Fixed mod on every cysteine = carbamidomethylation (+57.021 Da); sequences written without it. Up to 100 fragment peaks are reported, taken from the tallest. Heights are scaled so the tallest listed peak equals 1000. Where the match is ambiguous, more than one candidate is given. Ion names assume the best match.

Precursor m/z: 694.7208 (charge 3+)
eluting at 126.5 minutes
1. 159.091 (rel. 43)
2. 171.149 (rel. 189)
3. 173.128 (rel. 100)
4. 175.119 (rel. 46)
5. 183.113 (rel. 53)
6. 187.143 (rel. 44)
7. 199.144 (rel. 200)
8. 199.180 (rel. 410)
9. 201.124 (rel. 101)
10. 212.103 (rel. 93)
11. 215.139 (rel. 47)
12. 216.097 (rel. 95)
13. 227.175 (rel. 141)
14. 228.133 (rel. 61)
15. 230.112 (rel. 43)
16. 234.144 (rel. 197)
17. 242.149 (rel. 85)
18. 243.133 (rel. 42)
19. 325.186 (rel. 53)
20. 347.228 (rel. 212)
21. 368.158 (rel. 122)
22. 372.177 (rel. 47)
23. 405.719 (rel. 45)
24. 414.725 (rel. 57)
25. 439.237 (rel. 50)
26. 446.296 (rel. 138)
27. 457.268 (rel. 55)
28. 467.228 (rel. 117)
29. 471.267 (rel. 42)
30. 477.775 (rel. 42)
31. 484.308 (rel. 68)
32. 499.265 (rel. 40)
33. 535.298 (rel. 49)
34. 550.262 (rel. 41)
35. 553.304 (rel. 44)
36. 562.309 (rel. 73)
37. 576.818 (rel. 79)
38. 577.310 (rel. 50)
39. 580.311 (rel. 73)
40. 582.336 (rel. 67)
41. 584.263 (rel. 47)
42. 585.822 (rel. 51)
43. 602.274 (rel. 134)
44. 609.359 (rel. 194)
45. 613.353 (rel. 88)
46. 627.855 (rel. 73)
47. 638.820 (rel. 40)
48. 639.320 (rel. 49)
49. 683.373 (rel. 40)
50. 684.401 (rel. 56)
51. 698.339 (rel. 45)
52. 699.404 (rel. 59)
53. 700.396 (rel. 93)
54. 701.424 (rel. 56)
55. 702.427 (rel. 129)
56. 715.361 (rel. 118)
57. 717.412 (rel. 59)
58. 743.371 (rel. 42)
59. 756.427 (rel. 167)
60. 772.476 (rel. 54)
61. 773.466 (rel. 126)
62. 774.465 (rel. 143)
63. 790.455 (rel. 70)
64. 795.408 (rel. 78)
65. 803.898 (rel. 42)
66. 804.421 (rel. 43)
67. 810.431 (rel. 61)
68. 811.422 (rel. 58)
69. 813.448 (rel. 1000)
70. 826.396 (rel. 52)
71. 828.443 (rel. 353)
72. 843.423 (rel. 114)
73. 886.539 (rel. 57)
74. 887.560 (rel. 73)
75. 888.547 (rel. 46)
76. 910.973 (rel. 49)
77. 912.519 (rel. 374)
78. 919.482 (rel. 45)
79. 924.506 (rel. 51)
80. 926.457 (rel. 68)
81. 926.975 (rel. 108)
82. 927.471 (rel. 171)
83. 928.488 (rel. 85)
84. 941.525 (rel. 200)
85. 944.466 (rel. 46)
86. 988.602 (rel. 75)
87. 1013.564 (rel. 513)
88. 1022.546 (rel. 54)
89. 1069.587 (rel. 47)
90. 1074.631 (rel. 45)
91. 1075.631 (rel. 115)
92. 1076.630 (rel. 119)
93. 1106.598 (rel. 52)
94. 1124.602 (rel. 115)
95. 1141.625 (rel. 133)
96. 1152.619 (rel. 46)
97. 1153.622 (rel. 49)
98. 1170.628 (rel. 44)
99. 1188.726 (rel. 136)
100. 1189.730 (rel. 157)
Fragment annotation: 234.14 y2 | 347.23 y3 | 446.30 y4 | 609.36 y5 | 756.43 y6 | 813.45 y7 | 912.52 y8 | 1013.56 y9 | 1141.63 y10 | 627.86 y11²⁺ | 928.49 y16²⁺ | 227.18 b2 | 484.31 b4 | 613.35 b5 | 828.44 b7 | 414.73 b7²⁺ | 941.53 b8 | 471.27 b8²⁺ | 1069.59 b9 | 535.30 b9²⁺ | 1170.63 b10 | 585.82 b10²⁺ | 215.14 y4-NH3²⁺ | 1124.60 y10-NH3 | 562.31 y10-H2O²⁺ | 919.48 y16-H2O²⁺ | 810.43 b7-H2O | 811.42 b7-NH3 | 405.72 b7-H2O²⁺ | 924.51 b8-NH3 | 1152.62 b10-H2O | 576.82 b10-H2O²⁺ | 577.31 b10-NH3²⁺ | 199.18 a2 | 173.13 internal TV-CO | 183.11 internal TV-H2O | 201.12 internal TV | 212.10 internal QT-H2O | 216.10 internal SQ | 230.11 internal QT | 242.15 internal QL | 368.16 internal GFY | 467.23 internal VGFY | 1153.62 b10-H2O 13C
Peptide matches:
* LIKEESQLQTVGFYVLSK 99%
PTMs: none
Theoretical neutral mass: 2081.1409 Da
Mass error: -0.1 ppm
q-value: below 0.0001
Protein match: tRNA (guanine(26)-N(2)/guanine(27)-N(2))-dimethyltransferase (trm1, O67010)
Taxon: Aquifex aeolicus
Neutral mass: 2081.141 Da
Stretches of unproven order: K3-E4, S6-Q7, S17-K18

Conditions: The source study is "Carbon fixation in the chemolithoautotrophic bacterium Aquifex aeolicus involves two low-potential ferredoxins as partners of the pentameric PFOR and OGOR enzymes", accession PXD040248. The sample originates from Aquifex aeolicus. Sample details: strain: VF5; material: cells; medium: SME mineral medium with H2/CO2 and thiosulfate; time: late exponential phase; extract: soluble fraction. Peptides were generated by digestion with trypsin. The mass spectrometer used was Q Exactive, with HCD as the fragmentation method.